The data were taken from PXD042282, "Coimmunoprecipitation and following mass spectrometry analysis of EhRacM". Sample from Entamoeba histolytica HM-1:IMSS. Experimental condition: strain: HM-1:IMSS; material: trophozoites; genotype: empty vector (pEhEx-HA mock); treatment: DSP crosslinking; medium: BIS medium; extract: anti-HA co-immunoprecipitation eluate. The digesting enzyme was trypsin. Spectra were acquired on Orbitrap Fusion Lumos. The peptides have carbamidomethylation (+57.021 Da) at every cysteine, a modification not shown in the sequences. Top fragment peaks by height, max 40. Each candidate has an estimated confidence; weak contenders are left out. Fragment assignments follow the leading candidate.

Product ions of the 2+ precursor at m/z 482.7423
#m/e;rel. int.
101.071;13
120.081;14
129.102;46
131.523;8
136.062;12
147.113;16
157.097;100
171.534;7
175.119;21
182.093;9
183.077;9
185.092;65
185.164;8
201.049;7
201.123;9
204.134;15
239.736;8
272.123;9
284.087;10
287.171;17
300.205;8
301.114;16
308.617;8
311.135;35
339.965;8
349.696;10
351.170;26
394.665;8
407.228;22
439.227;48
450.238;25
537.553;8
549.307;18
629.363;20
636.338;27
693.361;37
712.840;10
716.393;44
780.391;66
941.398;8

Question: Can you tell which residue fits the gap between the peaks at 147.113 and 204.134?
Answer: They sit 57.021 apart, and that matches glycine (G) (residue mass 57.021).

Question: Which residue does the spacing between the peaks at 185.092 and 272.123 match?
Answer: Gap of 87.031 observed, consistent with residue mass 87.032 for serine (S).

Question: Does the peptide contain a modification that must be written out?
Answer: Yes, list oxidation on M8.

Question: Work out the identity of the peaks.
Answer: y1 (147.113), y2 (204.134), y3 (351.170), y4 (450.238), y5 (549.307), y6 (636.338), y7 (693.361), y8 (780.391), y9++ (439.227), b2 (185.092), b3 (272.123), y1-H2O (129.102), y3-CH4SO (287.171), y7-CH4SO (629.363), y8-CH4SO (716.393), y9-CH4SO++ (407.228), b4-H2O (311.135), a2 (157.097)

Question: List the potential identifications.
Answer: SPSGSVVM[Oxidation]GK
Estimated probability: 0.99
Not ruled out: n/a

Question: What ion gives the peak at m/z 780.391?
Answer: m/z 780.391 is labelled y8, which refers to the last 8 residues (SGSVVMGK), charge 1+.

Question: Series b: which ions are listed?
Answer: b2 and b3.

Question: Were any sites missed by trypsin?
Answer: Missed cleavages: none.